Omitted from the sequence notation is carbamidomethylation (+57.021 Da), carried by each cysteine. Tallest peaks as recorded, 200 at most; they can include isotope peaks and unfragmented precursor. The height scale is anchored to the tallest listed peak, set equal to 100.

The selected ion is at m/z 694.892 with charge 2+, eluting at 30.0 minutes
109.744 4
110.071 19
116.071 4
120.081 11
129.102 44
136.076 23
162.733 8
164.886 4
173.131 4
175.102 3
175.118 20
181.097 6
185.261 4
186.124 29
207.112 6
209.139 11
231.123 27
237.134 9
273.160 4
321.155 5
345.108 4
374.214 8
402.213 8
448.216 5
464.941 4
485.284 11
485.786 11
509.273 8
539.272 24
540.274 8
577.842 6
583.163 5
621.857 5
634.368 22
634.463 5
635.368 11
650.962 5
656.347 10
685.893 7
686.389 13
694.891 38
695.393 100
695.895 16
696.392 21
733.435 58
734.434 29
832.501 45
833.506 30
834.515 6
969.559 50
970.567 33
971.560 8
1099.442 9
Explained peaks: y1 +R at 175.12; y3 +AQ at 374.21; y5 +FI at 634.37; y6 +V at 733.44; y7 +V at 832.50; y8 +H at 969.56; y8²⁺ at 485.28; y10²⁺ +GK at 577.84; b6 at 656.35; b4-H2O at 402.21; b5-H2O at 539.27; a2 at 207.11; parent-H2O²⁺ at 685.89; parent²⁺ at 694.89; int GK at 186.12; int HV-CO at 209.14; int HV at 237.13; imm(H) at 110.07; imm(F) at 120.08; y8²⁺+i at 485.79; b5-H2O+i at 540.27; y5+i at 635.37; y6+i at 734.43; y7+i at 833.51; y7+2i at 834.52; y8+i at 970.57
Best candidate: FSGKHVVFIAQR
Match confidence: very strong, 99%
Modifications: none
Chemical formula: C65H101N19O15
Explained intensity: 60%
Bonds covered: 7 of 11
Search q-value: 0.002
From protein: Small ribosomal subunit protein eS7 (RPS7, P62081)
Organism: Homo sapiens
Order taken from the database: F1-S2, G3-K4, F8-I9, A10-Q11

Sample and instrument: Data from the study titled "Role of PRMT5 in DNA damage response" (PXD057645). Source organism: Homo sapiens. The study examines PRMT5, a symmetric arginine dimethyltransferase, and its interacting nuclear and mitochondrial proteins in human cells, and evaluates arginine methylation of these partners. The sample: treatment: untreated. The protease here was trypsin. Instrument: Orbitrap Exploris 240, HCD.